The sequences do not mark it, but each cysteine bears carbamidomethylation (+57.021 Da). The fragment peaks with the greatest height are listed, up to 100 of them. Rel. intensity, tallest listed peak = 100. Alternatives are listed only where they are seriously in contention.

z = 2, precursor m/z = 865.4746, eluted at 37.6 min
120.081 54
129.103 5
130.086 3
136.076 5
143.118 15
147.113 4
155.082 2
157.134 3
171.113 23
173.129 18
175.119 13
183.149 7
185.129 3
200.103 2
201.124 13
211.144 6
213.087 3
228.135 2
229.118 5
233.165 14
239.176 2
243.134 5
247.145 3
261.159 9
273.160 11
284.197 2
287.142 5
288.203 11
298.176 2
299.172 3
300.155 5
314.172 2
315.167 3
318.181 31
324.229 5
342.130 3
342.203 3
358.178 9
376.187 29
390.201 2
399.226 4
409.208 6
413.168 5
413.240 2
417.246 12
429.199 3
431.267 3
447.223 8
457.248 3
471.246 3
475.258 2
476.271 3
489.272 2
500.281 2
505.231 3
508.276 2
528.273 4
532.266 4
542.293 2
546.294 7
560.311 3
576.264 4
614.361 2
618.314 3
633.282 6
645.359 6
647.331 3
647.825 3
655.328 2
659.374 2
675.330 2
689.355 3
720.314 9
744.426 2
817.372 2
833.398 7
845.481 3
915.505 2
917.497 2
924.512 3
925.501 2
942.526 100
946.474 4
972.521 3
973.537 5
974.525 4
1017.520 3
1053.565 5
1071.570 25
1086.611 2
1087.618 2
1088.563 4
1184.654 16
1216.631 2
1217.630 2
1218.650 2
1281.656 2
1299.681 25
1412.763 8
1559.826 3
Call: AVFIDLEPTVIDEIR
Assignment confidence: 99%
Calculated mass: 1728.9298 Da
Backbone bonds with an ion: 12 of 14
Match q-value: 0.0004
Precursor neutral mass: 1728.935 Da
Residues whose order the peaks leave open: A1-V2, I11-D12
Assignments:
120.081 imm F
143.118 a2
171.113 b2
173.129 internal-TV-28
175.119 y1
201.124 internal-TV
229.118 internal-ID
233.165 internal-FI-28
243.134 internal-LE
247.145 internal-VF
261.159 internal-FI
288.203 y2
298.176 internal-PTV
318.181 b3
342.203 internal-IDL
376.187 internal-FID
417.246 y3
431.267 b4
471.246 internal-IDLE
475.258 internal-VFID
489.272 internal-FIDL
546.294 b5
645.359 y5
655.328 internal-PTVIDE
659.374 b6
744.426 y6
845.481 y7
924.512 y8-18
925.501 y8-17
942.526 y8
1053.565 y9-18
1071.570 y9
1184.654 y10
1299.681 y11
1412.763 y12
1559.826 y13

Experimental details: Protein digestion was performed with trypsin. Instrument of acquisition: Q Exactive.